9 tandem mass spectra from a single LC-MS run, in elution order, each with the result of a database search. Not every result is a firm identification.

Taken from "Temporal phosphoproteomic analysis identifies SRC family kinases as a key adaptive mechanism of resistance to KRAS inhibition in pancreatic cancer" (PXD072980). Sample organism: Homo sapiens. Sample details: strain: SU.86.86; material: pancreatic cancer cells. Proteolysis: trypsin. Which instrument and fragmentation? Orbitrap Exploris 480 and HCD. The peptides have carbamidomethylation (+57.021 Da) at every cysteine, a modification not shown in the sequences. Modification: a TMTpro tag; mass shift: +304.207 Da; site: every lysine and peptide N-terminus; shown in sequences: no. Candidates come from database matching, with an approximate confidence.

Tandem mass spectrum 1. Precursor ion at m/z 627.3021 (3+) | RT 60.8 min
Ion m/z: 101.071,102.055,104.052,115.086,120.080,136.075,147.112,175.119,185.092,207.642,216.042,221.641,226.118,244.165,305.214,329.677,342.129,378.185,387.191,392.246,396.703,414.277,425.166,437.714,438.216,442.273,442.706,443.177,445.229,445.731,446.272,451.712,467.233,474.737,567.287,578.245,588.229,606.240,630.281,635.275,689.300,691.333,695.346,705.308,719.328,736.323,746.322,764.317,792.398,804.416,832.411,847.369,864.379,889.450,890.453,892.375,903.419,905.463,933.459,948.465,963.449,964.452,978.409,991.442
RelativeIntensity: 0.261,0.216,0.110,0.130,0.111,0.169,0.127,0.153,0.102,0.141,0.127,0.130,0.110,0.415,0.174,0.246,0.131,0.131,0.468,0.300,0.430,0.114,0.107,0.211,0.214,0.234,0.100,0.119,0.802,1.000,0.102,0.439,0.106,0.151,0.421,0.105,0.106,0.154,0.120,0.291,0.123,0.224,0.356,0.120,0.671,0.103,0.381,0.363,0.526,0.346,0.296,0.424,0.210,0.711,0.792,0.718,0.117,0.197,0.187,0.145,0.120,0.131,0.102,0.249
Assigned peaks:
mz,ion
175.119,y1+
567.287,y5+
695.346,y6+
792.398,y7+
396.703,y7++
889.450,y8+
445.229,y8++
392.246,b1+
635.275,b2+
764.317,b3+
892.375,b4+
991.442,b5+
736.323,a3+
864.379,a4+
963.449,a5+
101.071,Imm-Q
102.055,Imm-E
120.080,Imm-F
136.075,Imm-Y
216.042,Imm-Y(ph)
305.214,cleaved tag
890.453,y8+ 13C
964.452,a5+ 13C
Candidate: SY[+79.9663]EQVPPQGFTSR, 99%
Monoisotopic mass: 1878.8838 Da
Protein match: Tight junction protein 1 (TJP1, Q07157)
Taxon: Homo sapiens
Observed mass: 1878.884 Da

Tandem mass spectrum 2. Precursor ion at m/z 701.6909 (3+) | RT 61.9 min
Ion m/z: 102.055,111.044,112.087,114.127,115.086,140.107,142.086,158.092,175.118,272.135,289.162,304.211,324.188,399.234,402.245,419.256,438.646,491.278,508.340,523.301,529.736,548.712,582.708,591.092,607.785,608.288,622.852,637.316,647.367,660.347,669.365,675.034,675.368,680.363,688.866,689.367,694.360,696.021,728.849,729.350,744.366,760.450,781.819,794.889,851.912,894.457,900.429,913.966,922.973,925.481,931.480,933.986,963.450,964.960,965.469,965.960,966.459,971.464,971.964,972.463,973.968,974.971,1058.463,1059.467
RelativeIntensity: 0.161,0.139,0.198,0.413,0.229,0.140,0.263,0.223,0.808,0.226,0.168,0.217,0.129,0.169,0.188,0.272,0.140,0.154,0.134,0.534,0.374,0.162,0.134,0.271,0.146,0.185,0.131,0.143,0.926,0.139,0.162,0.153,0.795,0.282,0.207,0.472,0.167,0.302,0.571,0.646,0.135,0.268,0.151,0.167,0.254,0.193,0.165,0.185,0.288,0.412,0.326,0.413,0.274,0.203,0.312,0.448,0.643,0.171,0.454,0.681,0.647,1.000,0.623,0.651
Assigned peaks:
mz,ion
175.118,y1+
289.162,y2+
402.245,y3+
1058.463,y8+
529.736,y8++
607.785,y9++
728.849,y11++
419.256,b1+
647.367,b3+
760.450,b4+
523.301,b6++
158.092,y1-NH3+
272.135,y2-NH3+
399.234,IER internal
102.055,Imm-E
112.087,Imm-R-NH3
608.288,y9++ 13C
729.350,y11++ 13C
1059.467,y8+ 13C
Candidate: NLDIERPTY[+79.9663]TNLNR, 99%
Monoisotopic mass: 2102.0482 Da
Observed mass: 2102.051 Da

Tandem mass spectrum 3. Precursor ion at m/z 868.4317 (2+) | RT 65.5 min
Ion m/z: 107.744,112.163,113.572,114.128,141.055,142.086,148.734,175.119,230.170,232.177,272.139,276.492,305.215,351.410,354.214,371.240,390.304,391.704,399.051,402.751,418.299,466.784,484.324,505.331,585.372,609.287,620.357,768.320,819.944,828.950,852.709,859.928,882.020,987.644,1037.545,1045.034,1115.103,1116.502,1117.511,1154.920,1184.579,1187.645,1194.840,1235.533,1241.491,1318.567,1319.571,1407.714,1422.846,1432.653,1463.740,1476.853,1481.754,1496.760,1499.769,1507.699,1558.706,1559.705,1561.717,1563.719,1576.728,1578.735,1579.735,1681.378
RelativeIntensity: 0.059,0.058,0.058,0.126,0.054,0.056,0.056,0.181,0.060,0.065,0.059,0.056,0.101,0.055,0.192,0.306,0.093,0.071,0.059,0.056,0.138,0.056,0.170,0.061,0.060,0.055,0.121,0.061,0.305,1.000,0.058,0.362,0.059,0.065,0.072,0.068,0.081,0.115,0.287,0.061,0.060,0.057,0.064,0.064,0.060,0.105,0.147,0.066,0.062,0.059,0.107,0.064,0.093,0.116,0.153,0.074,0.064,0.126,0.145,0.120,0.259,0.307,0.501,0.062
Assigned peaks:
mz,ion
175.119,y1+
371.240,y3+
484.324,y4+
585.372,y5+
1116.502,y9+
1318.567,y11+
418.299,b1+
505.331,b2+
620.357,b3+
354.214,y3-NH3+
390.304,a1+
305.215,cleaved tag
1319.571,y11+ 13C
Candidate: LSDSY[+79.9663]SNTLPVR, 98%
Monoisotopic mass: 1734.8514 Da
Protein match: BAR/IMD domain-containing adapter protein 2 (BAIAP2, Q9UQB8)
Taxon: Homo sapiens
Observed mass: 1734.849 Da

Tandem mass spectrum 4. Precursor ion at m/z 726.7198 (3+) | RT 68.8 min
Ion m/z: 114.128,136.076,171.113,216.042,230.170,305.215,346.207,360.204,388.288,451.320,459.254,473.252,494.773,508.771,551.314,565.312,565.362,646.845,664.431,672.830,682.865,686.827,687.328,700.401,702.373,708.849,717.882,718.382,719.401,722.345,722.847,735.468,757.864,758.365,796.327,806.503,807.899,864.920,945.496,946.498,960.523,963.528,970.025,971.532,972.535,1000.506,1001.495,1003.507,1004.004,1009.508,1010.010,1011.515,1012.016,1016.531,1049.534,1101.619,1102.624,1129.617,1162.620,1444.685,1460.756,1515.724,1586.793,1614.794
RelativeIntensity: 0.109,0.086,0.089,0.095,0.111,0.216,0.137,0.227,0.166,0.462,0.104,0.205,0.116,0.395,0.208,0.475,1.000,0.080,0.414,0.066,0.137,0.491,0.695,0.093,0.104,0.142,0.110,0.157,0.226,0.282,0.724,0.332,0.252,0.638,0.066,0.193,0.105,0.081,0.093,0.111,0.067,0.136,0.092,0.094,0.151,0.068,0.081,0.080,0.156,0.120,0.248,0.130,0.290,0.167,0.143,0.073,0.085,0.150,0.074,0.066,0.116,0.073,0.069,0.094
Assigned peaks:
mz,ion
451.320,y1+
565.362,y2+
664.431,y3+
735.468,y4+
806.503,y5+
1049.534,y6+
1162.620,y7+
719.401,b3+
360.204,b3++
945.496,b5+
473.252,b5++
1016.531,b6+
508.771,b6++
1129.617,b7+
565.312,b7++
686.827,b8++
722.345,b9++
757.864,b10++
702.373,b3-NH3+
1101.619,a7+
171.113,AV internal
136.076,Imm-Y
216.042,Imm-Y(ph)
305.215,cleaved tag
687.328,b8++ 13C
946.498,b5+ 13C
1102.624,a7+ 13C
Candidate: REEPEALY[+79.9663]AAVNK, 99%
Monoisotopic mass: 2177.1379 Da
Protein match: Intersectin-2 (ITSN2, Q9NZM3)
Taxon: Homo sapiens
Observed mass: 2177.138 Da

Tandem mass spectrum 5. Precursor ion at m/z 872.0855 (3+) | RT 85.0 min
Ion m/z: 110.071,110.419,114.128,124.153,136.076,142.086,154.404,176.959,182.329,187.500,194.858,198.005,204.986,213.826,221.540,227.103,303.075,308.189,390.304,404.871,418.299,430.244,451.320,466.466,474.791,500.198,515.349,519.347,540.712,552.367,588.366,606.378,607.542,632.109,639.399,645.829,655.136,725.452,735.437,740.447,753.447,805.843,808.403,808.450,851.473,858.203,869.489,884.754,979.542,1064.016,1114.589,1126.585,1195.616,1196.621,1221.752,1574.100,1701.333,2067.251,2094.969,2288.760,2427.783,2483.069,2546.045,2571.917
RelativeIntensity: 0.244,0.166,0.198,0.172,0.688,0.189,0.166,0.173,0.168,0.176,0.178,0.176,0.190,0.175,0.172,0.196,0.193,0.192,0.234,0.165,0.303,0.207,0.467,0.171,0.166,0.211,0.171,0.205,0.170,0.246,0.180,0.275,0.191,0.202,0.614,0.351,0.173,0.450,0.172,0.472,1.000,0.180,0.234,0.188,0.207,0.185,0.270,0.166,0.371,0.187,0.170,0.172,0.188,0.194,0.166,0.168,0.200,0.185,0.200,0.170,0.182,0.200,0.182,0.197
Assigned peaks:
mz,ion
451.320,y1+
552.367,y2+
639.399,y3+
740.447,y4+
869.489,y5+
418.299,b1+
519.347,b2+
606.378,b3+
753.447,b4+
979.542,b6+
1195.616,b8+
851.473,y5-H2O+
588.366,b3-H2O+
735.437,b4-H2O+
390.304,a1+
725.452,a4+
500.198,PESEG internal
136.076,Imm-Y
1196.621,b8+ 13C
Candidate: ITSFPESEGYSY[+79.9663]ETSTK, 45%; ITSFPESEGY[+79.9663]SYETSTK, 40%; ITSFPESEGYS[+79.9663]YETSTK, 15%
Localization is not certain.
Protein match: Microtubule-associated protein 1B (MAP1B, P46821)
Taxon: Homo sapiens
Observed mass: 2613.235 Da

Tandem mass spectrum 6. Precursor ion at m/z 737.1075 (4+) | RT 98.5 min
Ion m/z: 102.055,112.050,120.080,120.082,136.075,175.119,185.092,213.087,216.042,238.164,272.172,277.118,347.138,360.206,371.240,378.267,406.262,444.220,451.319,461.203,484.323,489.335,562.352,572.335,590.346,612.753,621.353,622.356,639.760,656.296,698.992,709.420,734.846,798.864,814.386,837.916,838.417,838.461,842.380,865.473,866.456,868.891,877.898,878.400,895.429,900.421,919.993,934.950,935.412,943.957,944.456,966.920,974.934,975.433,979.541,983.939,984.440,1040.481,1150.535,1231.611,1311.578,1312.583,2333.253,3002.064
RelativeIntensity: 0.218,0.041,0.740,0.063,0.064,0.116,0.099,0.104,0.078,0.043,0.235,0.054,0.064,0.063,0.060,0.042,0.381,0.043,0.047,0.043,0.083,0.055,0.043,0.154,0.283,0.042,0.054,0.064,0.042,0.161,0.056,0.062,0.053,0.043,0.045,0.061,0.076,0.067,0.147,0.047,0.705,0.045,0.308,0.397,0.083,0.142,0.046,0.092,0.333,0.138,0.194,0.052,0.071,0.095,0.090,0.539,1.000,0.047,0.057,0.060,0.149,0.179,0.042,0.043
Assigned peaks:
mz,ion
175.119,y1+
272.172,y2+
371.240,y3+
484.323,y4+
1311.578,y10+
656.296,y10++
798.864,y12++
842.380,y13++
877.898,y14++
935.412,y15++
983.939,y16++
1040.481,y17++
406.262,b1+
590.346,b3+
866.456,b5+
979.541,b6+
868.891,y14-H2O++
974.934,y16-H2O++
975.433,y16-NH3++
572.335,b3-H2O+
378.267,a1+
562.352,a3+
838.461,a5+
185.092,PS internal
213.087,PD internal
277.118,FE internal
444.220,ASER internal
461.203,PSFE internal
102.055,Imm-E
120.080,Imm-F
136.075,Imm-Y
216.042,Imm-Y(ph)
878.400,y14++ 13C
984.440,y16++ 13C
1312.583,y10+ 13C
Candidate: TPSFELPDASERPPTY[+79.9663]CELVPR, 99%
Monoisotopic mass: 2944.4003 Da
Protein match: SH2 domain-containing protein 3A (SH2D3A, Q9BRG2)
Taxon: Homo sapiens
Observed mass: 2944.401 Da

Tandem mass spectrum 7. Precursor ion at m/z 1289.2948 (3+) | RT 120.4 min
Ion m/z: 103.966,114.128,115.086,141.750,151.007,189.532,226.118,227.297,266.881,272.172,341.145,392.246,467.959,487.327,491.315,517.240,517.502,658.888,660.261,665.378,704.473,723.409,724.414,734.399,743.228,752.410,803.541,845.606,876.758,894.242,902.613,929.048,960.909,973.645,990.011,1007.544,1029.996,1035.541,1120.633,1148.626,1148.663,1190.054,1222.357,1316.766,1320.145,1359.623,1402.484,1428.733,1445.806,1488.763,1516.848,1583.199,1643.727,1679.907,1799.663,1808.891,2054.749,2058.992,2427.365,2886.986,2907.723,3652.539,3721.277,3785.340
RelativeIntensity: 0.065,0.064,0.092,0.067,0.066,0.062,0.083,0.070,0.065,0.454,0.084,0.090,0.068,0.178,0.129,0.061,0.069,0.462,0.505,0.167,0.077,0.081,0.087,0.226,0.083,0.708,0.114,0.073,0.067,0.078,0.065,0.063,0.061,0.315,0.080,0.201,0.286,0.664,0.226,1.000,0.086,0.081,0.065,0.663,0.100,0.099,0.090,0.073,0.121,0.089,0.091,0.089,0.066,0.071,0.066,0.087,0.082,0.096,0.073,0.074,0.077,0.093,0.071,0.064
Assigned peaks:
mz,ion
272.172,y2+
704.473,y3+
803.541,y4+
902.613,y5+
973.645,y6+
487.327,y6++
1316.766,y9+
658.888,y9++
1445.806,y10+
723.409,y10++
1516.848,y11+
1679.907,y12+
2058.992,y15+
1029.996,y15++
1359.623,y21++
392.246,b1+
491.315,b2+
665.378,b4+
752.410,b5+
1035.541,b7+
1148.626,b8+
1488.763,b11+
734.399,b5-H2O+
724.414,a5+
1007.544,a7+
1120.633,a8+
226.118,PQ internal
341.145,PQD internal
660.261,PQDGFD internal
743.228,PS[+79.9663]DYAE internal
Candidate: SVSSSPWLPQDGFDPS[+79.9663]DYAEPMDAVVKPR, 60%; SVSSSPWLPQDGFDPSDY[+79.9663]AEPMDAVVKPR, 40%
Localization is not certain.
Protein match: Rho GTPase-activating protein 35 (ARHGAP35, Q9NRY4)
Taxon: Homo sapiens
Observed mass: 3864.863 Da

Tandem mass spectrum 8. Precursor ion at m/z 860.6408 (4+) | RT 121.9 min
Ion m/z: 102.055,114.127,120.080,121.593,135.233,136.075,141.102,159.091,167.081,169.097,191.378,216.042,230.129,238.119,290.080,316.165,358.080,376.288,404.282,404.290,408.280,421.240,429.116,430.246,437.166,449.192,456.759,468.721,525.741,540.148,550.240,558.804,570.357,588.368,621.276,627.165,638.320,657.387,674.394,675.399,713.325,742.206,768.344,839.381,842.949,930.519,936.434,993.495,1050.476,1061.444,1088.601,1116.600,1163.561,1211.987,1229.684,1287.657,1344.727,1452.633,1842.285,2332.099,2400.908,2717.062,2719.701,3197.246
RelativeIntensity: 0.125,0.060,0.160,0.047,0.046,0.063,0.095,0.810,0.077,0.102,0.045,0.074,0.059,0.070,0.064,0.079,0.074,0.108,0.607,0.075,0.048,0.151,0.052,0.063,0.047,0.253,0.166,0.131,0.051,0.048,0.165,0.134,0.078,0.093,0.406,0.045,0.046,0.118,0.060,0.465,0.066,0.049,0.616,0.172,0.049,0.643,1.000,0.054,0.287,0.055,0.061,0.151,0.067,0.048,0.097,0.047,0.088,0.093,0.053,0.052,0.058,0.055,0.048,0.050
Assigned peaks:
mz,ion
449.192,y4+
550.240,y5+
621.276,y6+
768.344,y7+
839.381,y8+
936.434,y9+
468.721,y9++
1050.476,y10+
525.741,y10++
1163.561,y11+
1452.633,y13+
404.282,b1+
588.368,b3+
675.399,b4+
930.519,b7+
1116.600,b8+
1229.684,b9+
570.357,b3-H2O+
657.387,b4-H2O+
376.288,a1+
1088.601,a8+
141.102,PA-CO internal
169.097,PA internal
290.080,CE internal
316.165,PAF internal
358.080,NY[+79.9663] internal
429.116,ANY[+79.9663] internal
102.055,Imm-E
120.080,Imm-F
136.075,Imm-Y
159.091,Imm-W
216.042,Imm-Y(ph)
Candidate: VPSSPSAWLNSEANY[+79.9663]CELNPAFATGCGR, 85%; VPSSPSAWLNS[+79.9663]EANYCELNPAFATGCGR, 15%
Localization is not certain.
Monoisotopic mass: 3438.5335 Da
Protein match: Breast cancer anti-estrogen resistance protein 3 (BCAR3, O75815)
Taxon: Homo sapiens
Observed mass: 3438.534 Da

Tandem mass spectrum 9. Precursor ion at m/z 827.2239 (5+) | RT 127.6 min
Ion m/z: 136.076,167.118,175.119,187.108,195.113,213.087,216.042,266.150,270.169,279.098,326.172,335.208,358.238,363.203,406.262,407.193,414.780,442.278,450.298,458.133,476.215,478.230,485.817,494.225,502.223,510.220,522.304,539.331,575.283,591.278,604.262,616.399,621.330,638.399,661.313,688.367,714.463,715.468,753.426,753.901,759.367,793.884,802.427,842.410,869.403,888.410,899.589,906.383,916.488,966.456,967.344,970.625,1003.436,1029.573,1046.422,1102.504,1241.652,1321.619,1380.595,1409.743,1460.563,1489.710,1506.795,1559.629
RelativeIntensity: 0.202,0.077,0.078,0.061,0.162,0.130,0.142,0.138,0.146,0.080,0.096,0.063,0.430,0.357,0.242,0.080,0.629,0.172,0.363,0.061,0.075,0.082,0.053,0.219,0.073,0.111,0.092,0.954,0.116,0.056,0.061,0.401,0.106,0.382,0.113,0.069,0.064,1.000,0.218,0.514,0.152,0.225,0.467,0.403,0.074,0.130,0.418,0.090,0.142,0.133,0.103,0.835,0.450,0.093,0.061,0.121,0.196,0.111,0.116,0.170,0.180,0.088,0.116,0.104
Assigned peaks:
mz,ion
175.119,y1+
442.278,y4+
539.331,y5+
270.169,y5++
638.399,y6+
753.426,y7+
916.488,y8+
1029.573,y9+
1241.652,y11+
621.330,y11++
1409.743,y13+
1506.795,y14+
753.901,y14++
802.427,y15++
406.262,b1+
616.399,b3+
715.468,b4+
899.589,b6+
970.625,b7+
522.304,y5-NH3+
167.118,PP-CO internal
195.113,PP internal
213.087,PD internal
266.150,APP internal
279.098,YD internal
326.172,PDL internal
363.203,APPP internal
407.193,PPPD internal
458.133,DVY[+79.9663] internal
478.230,PPAPD internal
494.225,PPPDS internal
510.220,PPAED internal
575.283,PPPAPD internal
591.278,PPPDSP internal
604.262,PDLYD internal
136.076,Imm-Y
216.042,Imm-Y(ph)
Candidate: TPLVLAAPPPDSPPAEDVY[+79.9663]DVPPPAPDLYDVPPGLR, 70%; TPLVLAAPPPDS[+79.9663]PPAEDVYDVPPPAPDLYDVPPGLR, 20%
Localization is not certain.
Protein match: Breast cancer anti-estrogen resistance protein 1 (BCAR1, P56945)
Taxon: Homo sapiens
Observed mass: 4131.083 Da